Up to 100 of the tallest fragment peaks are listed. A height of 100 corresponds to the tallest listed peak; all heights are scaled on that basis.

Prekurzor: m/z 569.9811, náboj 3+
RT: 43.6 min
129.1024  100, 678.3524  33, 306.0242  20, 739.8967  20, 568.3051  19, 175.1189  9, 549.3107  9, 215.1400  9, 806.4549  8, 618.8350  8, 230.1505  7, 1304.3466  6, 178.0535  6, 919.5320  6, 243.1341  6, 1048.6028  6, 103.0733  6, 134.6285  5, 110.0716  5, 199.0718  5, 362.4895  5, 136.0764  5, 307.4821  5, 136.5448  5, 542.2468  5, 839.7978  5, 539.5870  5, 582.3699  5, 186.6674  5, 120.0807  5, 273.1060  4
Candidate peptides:
- TKELTSELKENFIR 99%
Formula: C75H126N20O25
Precursor mass error: +0.7 ppm
Intensity explained: 36%
Cleavages seen: 8 of 13
Source protein: Neutrophil gelatinase-associated lipocalin (LCN2, P80188)
Taxon: Homo sapiens
Neutral mass: 1706.921 Da
Residues the ladder does not order: T1-K2, E3-L4, S6-E7, N11-I13
Annotation: 678.3524 y5 | 739.8967 y12^2+ | 568.3051 y9^2+ | 175.1189 y1 | 549.3107 y4 | 806.4549 y6 | 618.8350 y10^2+ | 230.1505 b2 | 919.5320 y7 | 120.0807 F immonium

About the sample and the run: The sample analysed here came from Homo sapiens. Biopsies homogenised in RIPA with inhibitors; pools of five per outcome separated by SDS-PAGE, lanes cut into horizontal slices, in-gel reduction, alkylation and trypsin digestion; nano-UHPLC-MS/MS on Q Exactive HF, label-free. The enzyme used for digestion was trypsin. The instrument used was Q Exactive HF.